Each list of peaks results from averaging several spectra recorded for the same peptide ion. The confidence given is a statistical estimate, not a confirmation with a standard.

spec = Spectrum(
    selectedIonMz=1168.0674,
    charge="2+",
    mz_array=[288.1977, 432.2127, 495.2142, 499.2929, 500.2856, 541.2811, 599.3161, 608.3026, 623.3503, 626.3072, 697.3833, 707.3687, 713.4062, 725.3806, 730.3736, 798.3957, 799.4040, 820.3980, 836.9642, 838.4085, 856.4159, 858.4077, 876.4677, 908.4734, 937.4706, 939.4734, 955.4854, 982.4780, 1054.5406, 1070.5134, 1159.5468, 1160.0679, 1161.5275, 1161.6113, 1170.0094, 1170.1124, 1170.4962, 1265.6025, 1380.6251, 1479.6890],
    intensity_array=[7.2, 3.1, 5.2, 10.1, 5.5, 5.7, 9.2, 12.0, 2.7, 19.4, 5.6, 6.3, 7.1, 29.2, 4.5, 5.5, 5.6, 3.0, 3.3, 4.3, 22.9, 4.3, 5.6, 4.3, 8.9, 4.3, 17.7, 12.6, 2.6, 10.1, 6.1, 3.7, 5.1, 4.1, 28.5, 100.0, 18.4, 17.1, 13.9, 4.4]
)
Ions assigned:
* 288.1977 = y(2)
* 499.2929 = y(4)
* 798.3957 = y(7)
* 982.4780 = y(9)
* 1265.6025 = y(12)
* 1380.6251 = y(13)
* 1479.6890 = y(14)
* 626.3072 = b(5)
* 725.3806 = b(6)
* 856.4159 = b(7)
* 955.4854 = b(8)
* 1070.5134 = b(9)
* 495.2142 = b(4)-H2O
* 608.3026 = b(5)-H2O
* 707.3687 = b(6)-H2O
* 838.4085 = b(7)-H2O
* 937.4706 = b(8)-H2O
* 697.3833 = a(6)
* 1159.5468 = prec-NH3^2+
* 799.4040 = y(7) isotope
* 1160.0679 = prec-NH3^2+ isotope
Sequence: TFYTLVMVDPDAPSPSDPNLR
Certainty: probable, 90%
Modified residues: none
Chemical formula: C104H159N25O34S
Calculated monoisotopic mass: 2334.1202 Da
Matched intensity: 51%
Cleavages seen: 9 of 20

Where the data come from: Taxonomy: Zea mays. The spectra were recorded with CID fragmentation.